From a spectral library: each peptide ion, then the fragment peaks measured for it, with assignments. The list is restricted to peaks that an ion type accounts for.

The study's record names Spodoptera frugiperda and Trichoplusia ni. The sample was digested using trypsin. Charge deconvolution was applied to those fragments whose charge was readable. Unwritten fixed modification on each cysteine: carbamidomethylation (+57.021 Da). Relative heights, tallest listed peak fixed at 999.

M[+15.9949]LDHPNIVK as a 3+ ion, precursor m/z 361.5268
(110.072 697) = imm(H)
(129.102 999) = y1-H2O
(130.087 461) = y1-NH3
(147.113 495) = y1
(197.129 105) = b2-CH4SO
(233.131 57) = a2
(246.181 158) = y2
(312.155 128) = b3-CH4SO
(325.188 330) = PNI internal
(366.178 55) = LDH internal
(424.257 56) = PNIV internal
(449.214 178) = b4-CH4SO
(456.278 52) = y4-NH3
(473.311 143) = y4
(570.361 519) = y5
(660.310 487) = b6-CH4SO
(773.392 71) = b7-CH4SO
How sure: confident, 98%

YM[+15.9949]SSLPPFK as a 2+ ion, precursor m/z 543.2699
(120.081 167) = imm(F)
(129.102 281) = y1-H2O
(130.086 125) = y1-NH3
(136.076 999) = imm(Y)
(147.113 212) = y1
(247.107 67) = b2-CH4SO
(294.180 72) = y2
(311.106 71) = b2
(342.181 58) = PPF internal
(391.234 141) = y3
(488.286 674) = y4
(775.434 134) = y7
(858.476 51) = y8-CH4SO
How sure: confident, 99%